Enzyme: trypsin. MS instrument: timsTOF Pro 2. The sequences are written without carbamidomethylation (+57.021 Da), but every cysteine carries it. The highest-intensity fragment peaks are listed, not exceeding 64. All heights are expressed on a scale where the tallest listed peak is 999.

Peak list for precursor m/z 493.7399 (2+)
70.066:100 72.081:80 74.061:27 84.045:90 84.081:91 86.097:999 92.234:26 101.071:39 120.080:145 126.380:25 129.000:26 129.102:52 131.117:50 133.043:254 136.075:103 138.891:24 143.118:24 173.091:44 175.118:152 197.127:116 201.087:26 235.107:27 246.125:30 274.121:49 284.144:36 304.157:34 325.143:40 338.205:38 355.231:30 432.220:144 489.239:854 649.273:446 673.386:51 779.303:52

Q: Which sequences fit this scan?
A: [-17.0265]-QILCGGAER
Assignment confidence: 99%
Lower-ranked matches: nothing close

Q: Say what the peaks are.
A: [(84.05, "a1"), (86.10, "L/I immonium"), (101.07, "Q immonium"), (133.04, "C(cam) immonium"), (173.09, "int AE-CO"), (175.12, "y1"), (197.13, "a2"), (201.09, "int AE"), (246.13, "int LC-CO"), (274.12, "int LC"), (304.16, "y2"), (325.14, "y6^2+"), (338.21, "b3"), (432.22, "y4"), (489.24, "y5"), (649.27, "y6")]

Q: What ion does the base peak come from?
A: m/z 86.097 is assigned as L/I immonium, that is, the immonium ion of leucine or isoleucine.

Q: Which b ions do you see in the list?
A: b3.

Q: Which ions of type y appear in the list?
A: y1, y2, y4, y5 and y6.

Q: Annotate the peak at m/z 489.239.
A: You are looking at y5 at m/z 489.239, which corresponds to the last 5 residues (GGAER), charge 1+.